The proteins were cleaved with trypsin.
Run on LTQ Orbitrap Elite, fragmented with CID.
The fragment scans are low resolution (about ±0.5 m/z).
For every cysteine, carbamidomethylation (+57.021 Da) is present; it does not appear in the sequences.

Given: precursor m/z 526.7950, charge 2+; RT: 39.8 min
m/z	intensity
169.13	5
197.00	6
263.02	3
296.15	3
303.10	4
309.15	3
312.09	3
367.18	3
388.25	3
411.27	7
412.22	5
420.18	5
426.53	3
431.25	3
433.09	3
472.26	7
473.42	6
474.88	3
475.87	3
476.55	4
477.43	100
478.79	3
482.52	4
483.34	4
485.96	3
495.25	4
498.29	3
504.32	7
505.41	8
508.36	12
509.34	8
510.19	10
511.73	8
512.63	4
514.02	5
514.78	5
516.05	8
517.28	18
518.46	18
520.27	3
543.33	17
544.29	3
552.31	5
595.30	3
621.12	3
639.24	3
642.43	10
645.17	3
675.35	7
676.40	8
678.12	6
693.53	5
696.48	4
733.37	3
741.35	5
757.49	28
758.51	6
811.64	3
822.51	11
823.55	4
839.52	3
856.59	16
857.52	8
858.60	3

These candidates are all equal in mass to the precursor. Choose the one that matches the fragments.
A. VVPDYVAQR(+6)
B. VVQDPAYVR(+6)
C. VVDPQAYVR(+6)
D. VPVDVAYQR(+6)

Choose D, VPVDVAYQR(+6). b and y ions matched: 6 for A, 2 for B, 4 for C and 11 for D.

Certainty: 0.99
Matched peaks:
169.13: a2
296.15: b3
309.15: y2
411.27: b4
472.26: y3
477.43: y8 2+
510.19: b5
543.33: y4
544.29: y4 13C
642.43: y5
757.49: y6
758.51: y6 13C
856.59: y7
857.52: y7 13C